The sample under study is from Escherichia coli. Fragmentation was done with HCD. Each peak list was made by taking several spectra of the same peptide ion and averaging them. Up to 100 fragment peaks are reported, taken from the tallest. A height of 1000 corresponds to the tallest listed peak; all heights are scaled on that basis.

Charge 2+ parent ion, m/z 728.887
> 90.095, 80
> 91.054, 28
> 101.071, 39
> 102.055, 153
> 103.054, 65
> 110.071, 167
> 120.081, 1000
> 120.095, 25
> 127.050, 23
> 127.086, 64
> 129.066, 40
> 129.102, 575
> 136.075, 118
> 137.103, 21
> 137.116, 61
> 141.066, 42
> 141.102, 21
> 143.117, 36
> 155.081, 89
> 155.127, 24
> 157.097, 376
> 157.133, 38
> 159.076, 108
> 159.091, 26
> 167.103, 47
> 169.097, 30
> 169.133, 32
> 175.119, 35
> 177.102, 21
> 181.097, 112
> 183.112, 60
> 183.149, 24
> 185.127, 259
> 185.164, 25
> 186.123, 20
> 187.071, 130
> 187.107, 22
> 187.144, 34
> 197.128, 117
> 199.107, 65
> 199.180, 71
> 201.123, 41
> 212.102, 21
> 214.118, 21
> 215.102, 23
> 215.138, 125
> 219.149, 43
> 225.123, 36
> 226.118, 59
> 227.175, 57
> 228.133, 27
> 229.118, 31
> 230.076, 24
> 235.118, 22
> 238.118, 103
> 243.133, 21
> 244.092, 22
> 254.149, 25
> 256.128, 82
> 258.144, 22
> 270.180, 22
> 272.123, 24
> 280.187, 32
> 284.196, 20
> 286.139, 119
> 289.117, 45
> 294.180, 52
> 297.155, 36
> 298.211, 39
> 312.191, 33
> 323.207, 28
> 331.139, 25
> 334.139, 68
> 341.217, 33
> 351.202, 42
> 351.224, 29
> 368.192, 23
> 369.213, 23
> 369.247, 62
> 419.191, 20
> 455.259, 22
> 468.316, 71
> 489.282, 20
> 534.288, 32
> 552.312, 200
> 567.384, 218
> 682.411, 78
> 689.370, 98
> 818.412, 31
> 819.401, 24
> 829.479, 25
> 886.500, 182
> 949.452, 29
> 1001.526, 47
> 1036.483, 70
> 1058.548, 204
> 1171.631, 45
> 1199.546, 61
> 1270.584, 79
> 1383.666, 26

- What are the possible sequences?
  GVEIGDGFDVVALR[Label:13C(6)15N(4)]
Conf.: 99%
Close rivals: -

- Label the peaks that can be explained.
  - imm. E, 102.055
- imm. F, 120.081
- a2, 129.102
- b2, 157.097
- y1, 185.127
- internal DV-CO, 187.107
- internal VE-CO, 201.123
- internal DV, 215.102
- internal EI-CO, 215.138
- internal EI-H2O, 225.123
- internal VE, 229.118
- internal GDG, 230.076
- internal EI, 243.133
- a3, 258.144
- internal VVA, 270.180
- internal VAL, 284.196
- b3, 286.139
- y2, 298.211
- y3, 369.247
- internal GFDV, 419.191
- y4, 468.316
- y5, 567.384
- y6, 682.411
- y7, 829.479
- y8, 886.500
- y9, 1001.526
- y10, 1058.548
- y11, 1171.631

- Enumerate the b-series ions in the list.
  b2 and b3.